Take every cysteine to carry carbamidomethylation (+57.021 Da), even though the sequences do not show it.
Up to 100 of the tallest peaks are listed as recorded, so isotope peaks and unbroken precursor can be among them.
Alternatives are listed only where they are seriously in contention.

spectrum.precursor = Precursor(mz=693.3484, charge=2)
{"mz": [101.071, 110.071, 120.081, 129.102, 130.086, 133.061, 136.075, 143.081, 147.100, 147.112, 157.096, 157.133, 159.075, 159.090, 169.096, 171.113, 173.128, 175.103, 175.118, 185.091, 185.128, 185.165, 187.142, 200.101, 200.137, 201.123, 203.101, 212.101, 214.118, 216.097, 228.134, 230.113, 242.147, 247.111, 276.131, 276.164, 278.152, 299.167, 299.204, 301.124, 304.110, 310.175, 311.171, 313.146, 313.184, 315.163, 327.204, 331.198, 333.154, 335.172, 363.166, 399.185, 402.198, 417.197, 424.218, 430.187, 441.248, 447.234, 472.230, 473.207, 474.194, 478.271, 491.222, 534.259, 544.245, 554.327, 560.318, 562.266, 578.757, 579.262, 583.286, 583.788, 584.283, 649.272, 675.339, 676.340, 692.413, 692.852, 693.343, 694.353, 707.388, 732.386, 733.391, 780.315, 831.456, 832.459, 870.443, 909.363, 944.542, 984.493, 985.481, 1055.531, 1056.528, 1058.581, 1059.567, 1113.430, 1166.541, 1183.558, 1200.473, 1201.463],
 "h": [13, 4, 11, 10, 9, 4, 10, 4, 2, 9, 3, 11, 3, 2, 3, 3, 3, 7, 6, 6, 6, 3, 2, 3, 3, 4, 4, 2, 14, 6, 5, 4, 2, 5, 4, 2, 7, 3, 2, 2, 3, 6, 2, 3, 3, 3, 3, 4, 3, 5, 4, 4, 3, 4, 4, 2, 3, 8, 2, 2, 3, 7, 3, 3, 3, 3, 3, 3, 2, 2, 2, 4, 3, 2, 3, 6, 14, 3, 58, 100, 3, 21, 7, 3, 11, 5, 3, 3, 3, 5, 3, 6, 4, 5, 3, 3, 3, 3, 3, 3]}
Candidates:
  TTQANYFLHYK 99%
Modifications: none
Elemental formula: C65H92N16O18
Calculated mass: 1384.6776 Da
Intensity explained: 30%
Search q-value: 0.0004
Precursor neutral mass: 1384.682 Da
Stretches of unproven order: none
Ions assigned: 101.071 -> immonium Q, 110.071 -> immonium H, 120.081 -> immonium F, 129.102 -> y1-H2O, 130.086 -> y1-NH3, 136.075 -> immonium Y, 147.112 -> y1, 185.091 -> b2-H2O, 203.101 -> b2, 310.175 -> y2, 313.146 -> b3-H2O, 402.198 -> b4, 447.234 -> y3, 560.318 -> y4, 583.788 -> y9-NH3²⁺, 693.343 -> precursor²⁺, 707.388 -> y5, 870.443 -> y6, 984.493 -> y7, 1055.531 -> y8, 1056.528 -> y8+i

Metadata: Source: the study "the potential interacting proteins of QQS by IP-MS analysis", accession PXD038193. This sample is of Arabidopsis thaliana origin. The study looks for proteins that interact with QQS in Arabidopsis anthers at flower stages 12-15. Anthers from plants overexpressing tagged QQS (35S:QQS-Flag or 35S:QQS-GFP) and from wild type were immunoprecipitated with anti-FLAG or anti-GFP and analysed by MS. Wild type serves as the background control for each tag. Conditions of this sample: material: anthers; time: flower stage 12-15; genotype: QQS overexpression (35S:QQS-GFP); extract: anti-GFP immunoprecipitation. Peptides were generated by digestion with trypsin. Peptides were fragmented with HCD and the spectra were recorded on LTQ.